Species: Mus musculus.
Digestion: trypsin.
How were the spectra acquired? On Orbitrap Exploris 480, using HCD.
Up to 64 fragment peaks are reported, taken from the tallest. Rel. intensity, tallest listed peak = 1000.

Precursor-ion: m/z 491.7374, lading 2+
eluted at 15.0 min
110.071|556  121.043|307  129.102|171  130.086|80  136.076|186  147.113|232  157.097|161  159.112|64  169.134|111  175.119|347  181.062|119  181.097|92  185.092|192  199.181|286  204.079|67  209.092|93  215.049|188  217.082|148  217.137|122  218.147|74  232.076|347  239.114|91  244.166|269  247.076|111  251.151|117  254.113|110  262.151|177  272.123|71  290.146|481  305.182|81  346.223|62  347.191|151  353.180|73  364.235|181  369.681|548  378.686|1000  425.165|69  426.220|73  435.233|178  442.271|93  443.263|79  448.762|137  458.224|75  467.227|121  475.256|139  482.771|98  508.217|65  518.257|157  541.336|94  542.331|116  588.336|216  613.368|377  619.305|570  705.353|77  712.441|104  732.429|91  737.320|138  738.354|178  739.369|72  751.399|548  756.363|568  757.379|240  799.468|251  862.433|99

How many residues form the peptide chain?
8 residues long.

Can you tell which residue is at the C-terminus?
Lysine, i.e. K.

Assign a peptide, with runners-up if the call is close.
CQYLQAEK 0.99

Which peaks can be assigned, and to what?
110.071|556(unassigned)  121.043|307(unassigned)  129.102|171(y1-H2O)  130.086|80(y1-NH3)  136.076|186(Imm-Y)  147.113|232(y1)  157.097|161(unassigned)  159.112|64(unassigned)  169.134|111(unassigned)  175.119|347(unassigned)  181.062|119(unassigned)  181.097|92(unassigned)  185.092|192(unassigned)  199.181|286(unassigned)  204.079|67(a2)  209.092|93(unassigned)  215.049|188(b2-NH3)  217.082|148(unassigned)  217.137|122(unassigned)  218.147|74(unassigned)  232.076|347(b2)  239.114|91(unassigned)  244.166|269(unassigned)  247.076|111(unassigned)  251.151|117(unassigned)  254.113|110(unassigned)  262.151|177(unassigned)  272.123|71(unassigned)  290.146|481(unassigned)  305.182|81(unassigned)  346.223|62(unassigned)  347.191|151(y3)  353.180|73(unassigned)  364.235|181(unassigned)  369.681|548(unassigned)  378.686|1000(unassigned)  425.165|69(unassigned)  426.220|73(unassigned)  435.233|178(unassigned)  442.271|93(unassigned)  443.263|79(unassigned)  448.762|137(unassigned)  458.224|75(y4-NH3)  467.227|121(unassigned)  475.256|139(y4)  482.771|98(unassigned)  508.217|65(unassigned)  518.257|157(unassigned)  541.336|94(unassigned)  542.331|116(unassigned)  588.336|216(y5)  613.368|377(unassigned)  619.305|570(unassigned)  705.353|77(unassigned)  712.441|104(unassigned)  732.429|91(unassigned)  737.320|138(unassigned)  738.354|178(unassigned)  739.369|72(unassigned)  751.399|548(y6)  756.363|568(unassigned)  757.379|240(unassigned)  799.468|251(unassigned)  862.433|99(y7-NH3)

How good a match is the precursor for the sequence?
The theoretical value, m/z 491.7368, yields a relative error of +1.3 ppm.

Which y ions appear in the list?
y1, y3, y4, y5 and y6.

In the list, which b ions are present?
b2.